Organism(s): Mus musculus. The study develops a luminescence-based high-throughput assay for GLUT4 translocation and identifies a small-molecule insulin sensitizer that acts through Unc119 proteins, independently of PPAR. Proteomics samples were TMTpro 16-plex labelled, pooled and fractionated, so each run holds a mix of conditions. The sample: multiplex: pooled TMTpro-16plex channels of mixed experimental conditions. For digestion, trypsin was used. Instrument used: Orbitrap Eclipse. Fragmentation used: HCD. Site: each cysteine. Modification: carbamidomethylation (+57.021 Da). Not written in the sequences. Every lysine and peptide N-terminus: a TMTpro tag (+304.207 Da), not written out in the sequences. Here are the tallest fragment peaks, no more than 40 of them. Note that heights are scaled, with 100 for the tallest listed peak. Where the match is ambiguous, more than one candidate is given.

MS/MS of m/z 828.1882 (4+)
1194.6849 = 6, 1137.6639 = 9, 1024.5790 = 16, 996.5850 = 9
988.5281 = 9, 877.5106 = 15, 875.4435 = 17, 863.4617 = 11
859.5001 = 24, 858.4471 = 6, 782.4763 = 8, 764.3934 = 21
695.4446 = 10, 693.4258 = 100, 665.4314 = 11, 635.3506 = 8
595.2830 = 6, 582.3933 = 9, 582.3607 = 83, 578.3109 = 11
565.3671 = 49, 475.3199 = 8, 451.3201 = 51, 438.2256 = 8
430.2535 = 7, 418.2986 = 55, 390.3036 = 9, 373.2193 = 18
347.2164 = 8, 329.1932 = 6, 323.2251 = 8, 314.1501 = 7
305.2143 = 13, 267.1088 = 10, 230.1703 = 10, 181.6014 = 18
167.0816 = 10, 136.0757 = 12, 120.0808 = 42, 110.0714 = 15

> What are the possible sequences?
LFQPSFIGMESAGIHETTYNSIMK (0.99)

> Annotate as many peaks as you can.
451.3201 is y1, 582.3607 is y2, 695.4446 is y3, 782.4763 is y4, 764.3934 is y10++, 418.2986 is b1, 565.3671 is b2, 693.4258 is b3, 877.5106 is b5, 1024.5790 is b6, 1137.6639 is b7, 1194.6849 is b8, 859.5001 is b5-H2O, 390.3036 is a1, 665.4314 is a3, 996.5850 is a6, 267.1088 is int HE, 110.0714 is Imm-H, 120.0808 is Imm-F, 136.0757 is Imm-Y, 305.2143 is intact tag